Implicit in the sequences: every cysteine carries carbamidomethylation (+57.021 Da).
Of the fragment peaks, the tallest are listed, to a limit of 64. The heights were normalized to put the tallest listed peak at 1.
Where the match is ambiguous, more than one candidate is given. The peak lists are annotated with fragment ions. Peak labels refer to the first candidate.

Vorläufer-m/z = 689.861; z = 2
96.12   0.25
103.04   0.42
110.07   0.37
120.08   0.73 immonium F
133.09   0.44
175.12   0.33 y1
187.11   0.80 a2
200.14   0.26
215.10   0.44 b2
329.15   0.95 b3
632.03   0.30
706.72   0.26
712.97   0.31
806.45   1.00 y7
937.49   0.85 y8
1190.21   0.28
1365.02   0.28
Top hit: DVNLMGTFNVIR, 0.90
Calculated mass: 1377.7075 Da | Share of listed intensity explained: 62% | Backbone bonds with an ion: 5 of 11 | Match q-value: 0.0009 | Protein: 3-hydroxyacyl-CoA dehydrogenase type-2 (HSD17B10, Q99714) | Precursor neutral mass: 1377.707 Da | Specificity: one end was not made by the enzyme | Order not fixed by the main ion series: D1-V2, G6-I11

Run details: Species: Homo sapiens. The sample: strain: SGBS; material: differentiating adipocytes (cells); treatment: adipogenic differentiation; extract: acetyl-lysine immunoaffinity enriched peptides. Protein cleavage by trypsin. Spectra from Q Exactive HF.